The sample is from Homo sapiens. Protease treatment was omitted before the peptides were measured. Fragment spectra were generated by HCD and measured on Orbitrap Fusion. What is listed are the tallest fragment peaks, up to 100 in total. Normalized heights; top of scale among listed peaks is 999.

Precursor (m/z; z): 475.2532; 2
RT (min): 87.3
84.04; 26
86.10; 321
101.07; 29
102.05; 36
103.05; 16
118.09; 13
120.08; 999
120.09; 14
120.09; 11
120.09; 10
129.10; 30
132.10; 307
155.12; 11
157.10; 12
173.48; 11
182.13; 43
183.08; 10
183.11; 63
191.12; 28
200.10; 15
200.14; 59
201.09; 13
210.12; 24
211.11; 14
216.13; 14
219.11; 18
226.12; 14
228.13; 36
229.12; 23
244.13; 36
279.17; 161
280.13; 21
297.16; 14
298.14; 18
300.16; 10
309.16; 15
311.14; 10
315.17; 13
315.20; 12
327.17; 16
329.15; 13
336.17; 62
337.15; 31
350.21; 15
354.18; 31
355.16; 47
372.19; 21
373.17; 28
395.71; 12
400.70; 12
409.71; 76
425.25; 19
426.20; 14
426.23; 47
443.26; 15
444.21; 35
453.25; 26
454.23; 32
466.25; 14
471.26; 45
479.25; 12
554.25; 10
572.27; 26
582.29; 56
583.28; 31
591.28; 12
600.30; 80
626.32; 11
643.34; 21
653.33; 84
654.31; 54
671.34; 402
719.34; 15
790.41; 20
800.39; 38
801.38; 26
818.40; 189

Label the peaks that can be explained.
84.04 [imm. E-H2O] | 86.10 [imm. L/I] | 101.07 [a1] | 102.05 [imm. E] | 120.08 [imm. F] | 129.10 [GV-CO internal] | 132.10 [y1] | 157.10 [GV internal] | 183.08 [EA-H2O internal] | 191.12 [AF-CO internal] | 200.14 [a2] | 201.09 [EA internal] | 210.12 [b2-H2O] | 211.11 [b2-NH3] | 219.11 [AF internal] | 226.12 [VSG-H2O internal] | 228.13 [b2] | 229.12 [VE internal] | 244.13 [VSG internal] | 279.17 [y2] | 297.16 [b3-H2O] | 298.14 [b3-NH3] | 300.16 [VEA internal] | 315.17 [b3] | 350.21 [y3] | 354.18 [b4-H2O] | 355.16 [b4-NH3] | 372.19 [b4] | 373.17 [SGVE internal] | 443.26 [a5] | 453.25 [b5-H2O] | 454.23 [b5-NH3] | 466.25 [precursor-H2O++] | 471.26 [b5] | 479.25 [y4] | 582.29 [b6-H2O] | 583.28 [b6-NH3] | 600.30 [b6] | 643.34 [a7] | 653.33 [b7-H2O] | 654.31 [b7-NH3] | 671.34 [b7] | 790.41 [a8] | 800.39 [b8-H2O] | 801.38 [b8-NH3] | 818.40 [b8]

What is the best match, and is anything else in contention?
QVSGVEAFL
Certainty: confident